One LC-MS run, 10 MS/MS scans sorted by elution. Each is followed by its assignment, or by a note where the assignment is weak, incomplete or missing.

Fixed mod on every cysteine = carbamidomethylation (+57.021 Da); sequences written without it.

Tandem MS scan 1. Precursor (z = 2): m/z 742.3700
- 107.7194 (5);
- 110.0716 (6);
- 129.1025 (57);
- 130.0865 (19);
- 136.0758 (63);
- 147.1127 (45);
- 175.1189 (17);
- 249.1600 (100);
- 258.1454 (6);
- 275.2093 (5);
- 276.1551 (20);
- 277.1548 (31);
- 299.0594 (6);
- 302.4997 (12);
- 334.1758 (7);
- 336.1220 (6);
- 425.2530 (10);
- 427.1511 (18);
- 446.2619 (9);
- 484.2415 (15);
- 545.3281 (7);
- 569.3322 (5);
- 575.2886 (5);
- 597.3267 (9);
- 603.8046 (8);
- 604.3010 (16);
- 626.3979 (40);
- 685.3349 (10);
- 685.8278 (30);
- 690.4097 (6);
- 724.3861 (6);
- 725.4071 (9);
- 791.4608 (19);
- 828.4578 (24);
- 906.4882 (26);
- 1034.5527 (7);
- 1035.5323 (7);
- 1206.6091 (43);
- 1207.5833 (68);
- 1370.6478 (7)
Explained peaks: 129.1025 [y1-H2O], 130.0865 [y1-NH3], 136.0758 [imm Y], 147.1127 [y1], 249.1600 [a2], 275.2093 [y2], 277.1548 [b2], 334.1758 [b3], 336.1220 [int YGN[+0.9840]], 604.3010 [y11++], 685.8278 [y12++], 690.4097 [y6], 791.4608 [y7], 906.4882 [y8], 1035.5323 [y9], 1207.5833 [y11], 1370.6478 [y12]
ID: IYGN[+0.9840]Q[+0.9840]DTSSQLKK (fairly high, 90%)
Explained intensity: 63%

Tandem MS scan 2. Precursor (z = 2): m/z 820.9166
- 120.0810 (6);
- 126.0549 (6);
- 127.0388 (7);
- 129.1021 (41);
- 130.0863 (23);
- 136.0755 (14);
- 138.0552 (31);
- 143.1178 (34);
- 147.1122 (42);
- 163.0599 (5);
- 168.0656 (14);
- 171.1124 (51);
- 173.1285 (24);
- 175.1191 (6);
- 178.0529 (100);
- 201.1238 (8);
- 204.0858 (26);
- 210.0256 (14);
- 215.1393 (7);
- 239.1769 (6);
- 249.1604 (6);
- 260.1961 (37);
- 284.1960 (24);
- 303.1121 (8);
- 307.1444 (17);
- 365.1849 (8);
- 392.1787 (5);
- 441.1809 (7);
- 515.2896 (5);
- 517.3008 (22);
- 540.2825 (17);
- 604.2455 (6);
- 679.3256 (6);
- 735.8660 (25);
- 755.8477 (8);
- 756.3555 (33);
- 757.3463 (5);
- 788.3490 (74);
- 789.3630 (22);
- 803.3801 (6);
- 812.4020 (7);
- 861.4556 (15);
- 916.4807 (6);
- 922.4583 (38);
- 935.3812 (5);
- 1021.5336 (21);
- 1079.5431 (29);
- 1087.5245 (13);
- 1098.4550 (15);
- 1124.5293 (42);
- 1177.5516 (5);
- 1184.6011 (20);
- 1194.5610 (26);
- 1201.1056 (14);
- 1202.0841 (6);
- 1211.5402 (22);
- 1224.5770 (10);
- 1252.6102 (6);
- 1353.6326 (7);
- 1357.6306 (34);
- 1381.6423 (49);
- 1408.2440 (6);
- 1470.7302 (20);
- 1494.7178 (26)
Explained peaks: 129.1021 [y1-H2O], 130.0863 [y1-NH3], 136.0755 [imm Y], 143.1178 [a2], 147.1122 [y1], 171.1124 [b2], 260.1961 [y2], 284.1960 [b3], 392.1787 [int LYN[+0.9840]], 517.3008 [y4], 540.2825 [y8++], 679.3256 [y10++], 735.8660 [y11++], 812.4020 [precursor-NH3++], 916.4807 [y7], 1079.5431 [y8], 1124.5293 [b9], 1177.5516 [y9-NH3], 1194.5610 [y9], 1252.6102 [b10], 1353.6326 [a11], 1357.6306 [y10], 1381.6423 [b11], 1470.7302 [y11], 1494.7178 [b12]
ID: AVLYN[+0.9840]YRQN[+0.9840]QELK (medium, 80%); else AVLYN[+0.9840]YRQ[+0.9840]NQELK (very low, 20%)
The fragments leave the site open.

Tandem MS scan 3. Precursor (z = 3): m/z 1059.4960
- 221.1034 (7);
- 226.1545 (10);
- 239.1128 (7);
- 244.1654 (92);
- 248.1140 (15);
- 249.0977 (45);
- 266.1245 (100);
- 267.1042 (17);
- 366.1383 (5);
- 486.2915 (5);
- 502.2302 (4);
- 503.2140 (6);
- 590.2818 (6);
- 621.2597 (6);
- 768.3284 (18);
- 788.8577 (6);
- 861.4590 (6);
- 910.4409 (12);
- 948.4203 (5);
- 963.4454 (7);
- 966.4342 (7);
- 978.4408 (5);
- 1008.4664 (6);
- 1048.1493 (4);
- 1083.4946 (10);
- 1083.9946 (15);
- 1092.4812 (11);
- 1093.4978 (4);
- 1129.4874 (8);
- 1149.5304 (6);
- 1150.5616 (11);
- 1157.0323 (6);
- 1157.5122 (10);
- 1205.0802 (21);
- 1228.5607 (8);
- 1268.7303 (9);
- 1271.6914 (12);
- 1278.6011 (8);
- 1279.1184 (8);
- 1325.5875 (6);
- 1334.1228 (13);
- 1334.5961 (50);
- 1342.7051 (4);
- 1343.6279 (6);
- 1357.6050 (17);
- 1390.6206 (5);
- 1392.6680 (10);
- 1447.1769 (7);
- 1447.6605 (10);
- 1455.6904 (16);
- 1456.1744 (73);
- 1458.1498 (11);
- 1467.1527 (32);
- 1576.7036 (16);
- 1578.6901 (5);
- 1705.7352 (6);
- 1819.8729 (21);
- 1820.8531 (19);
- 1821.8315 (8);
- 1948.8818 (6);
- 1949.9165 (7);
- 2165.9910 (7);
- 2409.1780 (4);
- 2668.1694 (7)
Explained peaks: 226.1545 [y2-H2O], 244.1654 [y2], 248.1140 [b2-H2O], 249.0977 [b2-NH3], 266.1245 [b2], 503.2140 [int PQ[+0.9840]EF], 590.2818 [int PTYVE], 621.2597 [b5], 768.3284 [b6], 910.4409 [y15++], 948.4203 [b8-H2O], 966.4342 [b8], 1129.4874 [b9], 1150.5616 [y9], 1205.0802 [y20++], 1228.5607 [b10], 1278.6011 [y21++], 1334.1228 [y22-H2O++], 1334.5961 [y22-NH3++], 1357.6050 [b11], 1392.6680 [y11], 1447.1769 [y24-H2O++], 1447.6605 [y24-NH3++], 1456.1744 [y24++], 1458.1498 [b24-H2O++], 1467.1527 [b24++], 1819.8729 [y15], 1948.8818 [y16], 2409.1780 [y20]
ID: HQPQ[+0.9840]EFPTYVEPTNDEICEAFRKDPK (medium, 80%)

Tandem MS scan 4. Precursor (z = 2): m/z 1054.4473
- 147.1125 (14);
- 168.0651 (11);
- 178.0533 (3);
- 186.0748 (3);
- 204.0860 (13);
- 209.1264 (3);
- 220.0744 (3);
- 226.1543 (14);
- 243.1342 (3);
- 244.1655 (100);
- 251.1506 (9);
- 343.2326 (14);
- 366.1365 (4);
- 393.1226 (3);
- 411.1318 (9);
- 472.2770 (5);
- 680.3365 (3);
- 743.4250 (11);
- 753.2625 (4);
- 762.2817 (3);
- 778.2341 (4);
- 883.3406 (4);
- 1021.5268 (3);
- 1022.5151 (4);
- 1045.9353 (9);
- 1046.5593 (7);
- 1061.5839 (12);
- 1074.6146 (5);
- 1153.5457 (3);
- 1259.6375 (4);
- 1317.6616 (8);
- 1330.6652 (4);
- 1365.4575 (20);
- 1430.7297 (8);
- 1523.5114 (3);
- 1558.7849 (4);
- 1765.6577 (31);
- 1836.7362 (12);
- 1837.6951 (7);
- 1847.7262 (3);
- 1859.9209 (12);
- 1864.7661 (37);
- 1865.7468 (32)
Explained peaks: 147.1125 [y1], 220.0744 [a2], 226.1543 [y2-H2O], 243.1342 [int IE], 244.1655 [y2], 343.2326 [y3], 393.1226 [b3-H2O], 411.1318 [b3], 472.2770 [y4], 743.4250 [y7], 778.2341 [b6], 1045.9353 [precursor-NH3++], 1259.6375 [y11], 1330.6652 [y12], 1365.4575 [b11], 1523.5114 [b13], 1765.6577 [b15], 1847.7262 [b16-NH3]
ID: CSYTEDAQCIDGTIEVPK + a sodium ion in place of a proton (+21.982 Da) (site open) (fairly high, 90%)

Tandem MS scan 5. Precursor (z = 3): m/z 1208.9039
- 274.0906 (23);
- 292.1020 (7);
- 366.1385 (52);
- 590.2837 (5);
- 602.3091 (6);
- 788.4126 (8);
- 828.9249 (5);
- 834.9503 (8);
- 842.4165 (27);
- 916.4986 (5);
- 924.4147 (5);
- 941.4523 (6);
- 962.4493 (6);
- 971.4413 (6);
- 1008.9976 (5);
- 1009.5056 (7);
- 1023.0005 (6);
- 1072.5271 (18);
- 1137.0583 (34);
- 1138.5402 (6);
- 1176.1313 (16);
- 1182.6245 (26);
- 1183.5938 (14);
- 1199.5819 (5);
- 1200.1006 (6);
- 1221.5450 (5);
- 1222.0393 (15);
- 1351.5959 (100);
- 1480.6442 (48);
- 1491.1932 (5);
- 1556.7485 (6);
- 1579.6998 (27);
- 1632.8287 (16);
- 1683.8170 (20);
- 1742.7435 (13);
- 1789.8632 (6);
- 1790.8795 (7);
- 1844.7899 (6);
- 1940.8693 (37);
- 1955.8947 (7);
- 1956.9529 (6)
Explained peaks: 590.2837 [int PTYVE], 788.4126 [b7], 842.4165 [b14++], 916.4986 [b8], 924.4147 [y7], 941.4523 [b16++], 1023.0005 [b17++], 1072.5271 [b18++], 1137.0583 [b19++], 1182.6245 [b10], 1221.5450 [y20++], 1222.0393 [y20++ isotope], 1351.5959 [y11], 1480.6442 [y12], 1579.6998 [y13], 1683.8170 [b14], 1742.7435 [y14], 1940.8693 [y16]
ID: KLCMAALKHQ[+0.9840]PQEFPTYVEPTNDEICEAFR selected as M+1 (fairly high, 90%)
Explained intensity: 64%

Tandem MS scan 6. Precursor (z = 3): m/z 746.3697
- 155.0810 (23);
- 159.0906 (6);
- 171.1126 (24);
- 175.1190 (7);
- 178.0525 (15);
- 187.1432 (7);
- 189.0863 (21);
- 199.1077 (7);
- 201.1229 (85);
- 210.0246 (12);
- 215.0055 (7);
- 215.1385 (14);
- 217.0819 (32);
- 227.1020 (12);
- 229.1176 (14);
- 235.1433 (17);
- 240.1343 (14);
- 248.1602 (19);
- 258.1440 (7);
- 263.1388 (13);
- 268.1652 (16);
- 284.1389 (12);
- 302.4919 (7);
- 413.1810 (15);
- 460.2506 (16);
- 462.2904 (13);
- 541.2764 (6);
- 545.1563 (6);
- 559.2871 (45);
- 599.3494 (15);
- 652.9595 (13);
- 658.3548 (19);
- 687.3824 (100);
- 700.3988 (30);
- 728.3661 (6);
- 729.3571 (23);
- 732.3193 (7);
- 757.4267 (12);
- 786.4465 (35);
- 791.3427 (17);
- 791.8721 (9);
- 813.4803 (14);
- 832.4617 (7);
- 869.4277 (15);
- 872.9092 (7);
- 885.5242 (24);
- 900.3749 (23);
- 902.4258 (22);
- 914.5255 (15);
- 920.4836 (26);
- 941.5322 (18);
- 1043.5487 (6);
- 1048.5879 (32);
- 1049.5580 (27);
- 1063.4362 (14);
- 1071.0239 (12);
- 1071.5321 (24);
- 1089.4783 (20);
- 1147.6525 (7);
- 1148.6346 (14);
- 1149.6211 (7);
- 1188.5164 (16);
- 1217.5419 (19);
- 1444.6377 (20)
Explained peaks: 159.0906 [imm W], 171.1126 [b2], 413.1810 [int PWE], 541.2764 [int PWEK], 687.3824 [y5], 786.4465 [y6], 869.4277 [y14++], 885.5242 [y7], 1048.5879 [y8], 1147.6525 [y9], 1188.5164 [b11]
ID: LGQSLDCN[+0.9840]AEVYVVPWEKK selected as M+1 (medium, 80%); else LGQ[+0.9840]SLDCNAEVYVVPWEKK selected as M+1 (very low, 5%)

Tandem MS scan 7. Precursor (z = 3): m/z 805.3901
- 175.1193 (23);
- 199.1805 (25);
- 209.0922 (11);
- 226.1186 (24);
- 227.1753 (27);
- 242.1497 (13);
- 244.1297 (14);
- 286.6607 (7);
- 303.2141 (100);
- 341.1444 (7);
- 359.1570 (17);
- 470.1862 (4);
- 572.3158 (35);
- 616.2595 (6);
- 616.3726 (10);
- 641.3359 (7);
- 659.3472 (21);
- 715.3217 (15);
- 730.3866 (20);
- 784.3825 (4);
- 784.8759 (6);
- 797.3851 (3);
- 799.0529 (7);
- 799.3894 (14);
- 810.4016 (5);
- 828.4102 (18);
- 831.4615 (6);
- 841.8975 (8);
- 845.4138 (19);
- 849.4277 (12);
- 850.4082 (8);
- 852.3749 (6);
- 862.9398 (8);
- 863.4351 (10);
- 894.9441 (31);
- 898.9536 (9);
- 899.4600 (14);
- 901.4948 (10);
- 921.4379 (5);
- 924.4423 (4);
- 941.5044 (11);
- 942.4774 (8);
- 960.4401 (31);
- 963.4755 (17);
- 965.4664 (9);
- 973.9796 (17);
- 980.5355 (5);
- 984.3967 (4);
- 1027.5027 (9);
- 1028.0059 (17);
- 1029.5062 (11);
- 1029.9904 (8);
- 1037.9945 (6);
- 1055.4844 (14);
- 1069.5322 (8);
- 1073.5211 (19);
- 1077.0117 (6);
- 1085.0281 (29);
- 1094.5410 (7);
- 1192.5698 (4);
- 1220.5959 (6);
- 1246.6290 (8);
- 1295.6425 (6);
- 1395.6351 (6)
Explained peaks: no ion series assigned
ID: no peptide assigned

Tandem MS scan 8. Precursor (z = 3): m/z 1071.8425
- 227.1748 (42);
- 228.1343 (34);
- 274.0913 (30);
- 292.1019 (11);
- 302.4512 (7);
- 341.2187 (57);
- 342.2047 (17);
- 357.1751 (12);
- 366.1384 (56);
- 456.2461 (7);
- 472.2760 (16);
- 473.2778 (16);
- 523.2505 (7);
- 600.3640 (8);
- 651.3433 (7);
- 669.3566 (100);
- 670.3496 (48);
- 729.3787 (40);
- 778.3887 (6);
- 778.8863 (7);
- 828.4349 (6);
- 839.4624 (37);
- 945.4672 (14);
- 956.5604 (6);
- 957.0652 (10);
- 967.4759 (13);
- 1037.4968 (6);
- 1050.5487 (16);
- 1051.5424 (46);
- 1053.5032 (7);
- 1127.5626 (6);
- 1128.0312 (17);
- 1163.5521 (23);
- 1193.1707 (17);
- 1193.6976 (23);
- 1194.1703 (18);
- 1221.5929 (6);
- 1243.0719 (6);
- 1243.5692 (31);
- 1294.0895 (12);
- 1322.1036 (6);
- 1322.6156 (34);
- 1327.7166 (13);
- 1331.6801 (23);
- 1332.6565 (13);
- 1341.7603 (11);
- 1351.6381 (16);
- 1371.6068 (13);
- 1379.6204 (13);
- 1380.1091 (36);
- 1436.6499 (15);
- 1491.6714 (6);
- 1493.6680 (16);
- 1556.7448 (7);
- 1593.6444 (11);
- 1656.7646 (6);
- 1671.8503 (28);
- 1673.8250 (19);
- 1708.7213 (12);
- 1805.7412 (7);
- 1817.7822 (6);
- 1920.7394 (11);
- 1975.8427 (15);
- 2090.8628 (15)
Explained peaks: 227.1748 [b2], 228.1343 [int LN], 341.2187 [b3], 456.2461 [int LNLD], 523.2505 [int PPEAQ], 651.3433 [y6-H2O], 669.3566 [y6], 778.8863 [y14++], 839.4624 [y8], 945.4672 [y17++], 1051.5424 [y10], 1128.0312 [y20++], 1163.5521 [y21++], 1243.5692 [y22++], 1294.0895 [y23++], 1322.6156 [y24++], 1371.6068 [y25-NH3++], 1380.1091 [y25++], 1436.6499 [y26++], 1493.6680 [y27++], 1656.7646 [b15]
ID: LLNLDGTCADSYSFVFSRDPN[+0.9840]GLPPEAQK selected as M+1 (fairly high, 85%)
Explained intensity: 47%

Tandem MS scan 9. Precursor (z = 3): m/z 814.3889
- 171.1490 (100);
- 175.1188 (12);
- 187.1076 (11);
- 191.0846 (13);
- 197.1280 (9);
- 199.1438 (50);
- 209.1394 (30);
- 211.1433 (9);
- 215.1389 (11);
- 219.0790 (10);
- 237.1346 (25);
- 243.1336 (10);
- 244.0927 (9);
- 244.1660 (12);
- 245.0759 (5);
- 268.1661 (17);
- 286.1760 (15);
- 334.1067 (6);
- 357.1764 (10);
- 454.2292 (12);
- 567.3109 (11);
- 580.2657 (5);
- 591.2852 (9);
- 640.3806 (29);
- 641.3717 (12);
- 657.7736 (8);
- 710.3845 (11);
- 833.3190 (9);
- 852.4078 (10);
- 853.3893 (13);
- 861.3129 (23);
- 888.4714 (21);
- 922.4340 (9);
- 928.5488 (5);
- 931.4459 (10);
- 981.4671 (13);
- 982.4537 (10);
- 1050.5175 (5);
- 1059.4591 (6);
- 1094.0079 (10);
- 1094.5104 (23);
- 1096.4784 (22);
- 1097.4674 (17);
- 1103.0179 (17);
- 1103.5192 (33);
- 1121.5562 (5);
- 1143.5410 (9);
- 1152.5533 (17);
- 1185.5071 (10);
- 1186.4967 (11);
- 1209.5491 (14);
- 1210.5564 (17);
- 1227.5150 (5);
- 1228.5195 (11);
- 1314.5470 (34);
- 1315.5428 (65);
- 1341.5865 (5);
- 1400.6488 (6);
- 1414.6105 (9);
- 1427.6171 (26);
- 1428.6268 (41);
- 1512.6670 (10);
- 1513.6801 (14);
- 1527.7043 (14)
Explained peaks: no ion series assigned
ID: unknown

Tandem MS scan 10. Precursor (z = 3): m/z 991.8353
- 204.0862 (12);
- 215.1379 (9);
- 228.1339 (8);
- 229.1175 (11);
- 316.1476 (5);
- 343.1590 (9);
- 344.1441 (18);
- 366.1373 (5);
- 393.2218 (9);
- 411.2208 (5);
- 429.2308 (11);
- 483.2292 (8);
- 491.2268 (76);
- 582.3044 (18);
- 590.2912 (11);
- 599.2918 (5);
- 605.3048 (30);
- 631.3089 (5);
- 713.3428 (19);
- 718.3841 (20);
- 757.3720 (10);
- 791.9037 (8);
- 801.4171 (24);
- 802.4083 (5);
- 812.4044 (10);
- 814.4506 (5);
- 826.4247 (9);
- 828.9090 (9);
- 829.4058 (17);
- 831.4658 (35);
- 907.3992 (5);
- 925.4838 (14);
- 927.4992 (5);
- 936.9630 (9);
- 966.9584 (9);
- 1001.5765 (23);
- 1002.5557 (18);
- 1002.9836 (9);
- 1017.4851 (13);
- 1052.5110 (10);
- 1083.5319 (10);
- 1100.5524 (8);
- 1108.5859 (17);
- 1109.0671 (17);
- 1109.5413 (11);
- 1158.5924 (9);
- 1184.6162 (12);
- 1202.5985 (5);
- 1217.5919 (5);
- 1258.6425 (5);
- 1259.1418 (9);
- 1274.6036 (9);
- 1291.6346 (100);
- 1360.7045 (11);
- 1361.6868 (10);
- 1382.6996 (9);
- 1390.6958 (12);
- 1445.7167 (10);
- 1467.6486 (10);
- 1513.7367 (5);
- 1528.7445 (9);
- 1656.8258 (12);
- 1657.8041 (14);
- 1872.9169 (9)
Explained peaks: 228.1339 [int LN], 229.1175 [b2], 316.1476 [a3], 343.1590 [int DLN], 344.1441 [b3], 491.2268 [y4], 582.3044 [int PTFHV], 590.2912 [y5], 757.3720 [b7], 791.9037 [b14++], 828.9090 [y14-H2O++], 829.4058 [y14-NH3++], 936.9630 [y16++], 1083.5319 [b10-NH3], 1100.5524 [b10], 1108.5859 [y19++], 1258.6425 [y22++], 1259.1418 [y22++ isotope], 1274.6036 [y11-NH3], 1291.6346 [y11], 1390.6958 [y12], 1445.7167 [b13], 1656.8258 [y14-H2O], 1657.8041 [y14-NH3], 1872.9169 [y16]
ID: LN[+0.9840]DLNSVLVMPTFHVPFTDLQVPSCK selected as M+1 (fairly high, 90%)
Explained intensity: 48%

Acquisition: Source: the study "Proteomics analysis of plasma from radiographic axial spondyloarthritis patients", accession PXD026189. Taxonomy: Homo sapiens. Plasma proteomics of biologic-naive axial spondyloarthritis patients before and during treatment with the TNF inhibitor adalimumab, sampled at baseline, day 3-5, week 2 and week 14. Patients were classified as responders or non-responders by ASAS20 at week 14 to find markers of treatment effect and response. Sample conditions: material: depleted plasma; time: baseline; treatment: none (pre-treatment); clinical group: axial spondyloarthritis, responder. Cleaved with trypsin. Instrument: Q Exactive HF.